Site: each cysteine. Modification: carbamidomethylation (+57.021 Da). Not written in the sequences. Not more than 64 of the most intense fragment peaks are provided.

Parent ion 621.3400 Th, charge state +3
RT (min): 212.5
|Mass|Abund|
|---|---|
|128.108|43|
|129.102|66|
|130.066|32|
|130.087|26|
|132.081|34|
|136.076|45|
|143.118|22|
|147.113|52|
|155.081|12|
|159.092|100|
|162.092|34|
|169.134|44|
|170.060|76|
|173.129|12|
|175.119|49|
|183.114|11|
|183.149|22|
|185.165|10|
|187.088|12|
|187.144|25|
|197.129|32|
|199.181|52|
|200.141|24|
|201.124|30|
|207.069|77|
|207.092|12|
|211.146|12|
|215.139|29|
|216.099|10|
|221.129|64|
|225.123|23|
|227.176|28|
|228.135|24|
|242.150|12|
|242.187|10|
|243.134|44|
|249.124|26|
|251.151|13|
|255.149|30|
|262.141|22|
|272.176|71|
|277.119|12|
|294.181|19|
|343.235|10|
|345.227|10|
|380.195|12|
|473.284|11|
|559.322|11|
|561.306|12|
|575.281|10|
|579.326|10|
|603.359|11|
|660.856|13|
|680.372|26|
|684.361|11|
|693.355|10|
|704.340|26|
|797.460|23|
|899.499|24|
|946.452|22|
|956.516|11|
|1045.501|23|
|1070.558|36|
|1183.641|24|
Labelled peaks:
147.113 → y1
262.141 → y2
561.306 → y4
899.499 → y7
956.516 → y8
1070.558 → y9
1183.641 → y10
660.856 → y11 2+
129.102 → y1-H2O
130.087 → y1-NH3
272.176 → a2
380.195 → int. ELH
159.092 → imm(W)
Proposed sequence: WIELHLNGPLQWLDK (99%)
Mods: none
Monoisotopic mass: 1860.9887 Da
Mass error: +5.1 ppm
Intensity explained: 27%
Measured neutral mass: 1860.998 Da

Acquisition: Sample origin: Homo sapiens. Sample details: strain: OVISE; material: cultured cells; genotype: ARID1A mutant with tet-inducible wild-type ARID1A; treatment: vehicle (DMSO); time: 96 h; medium: RPMI 1640 with 10% fetal calf serum. These are HCD spectra.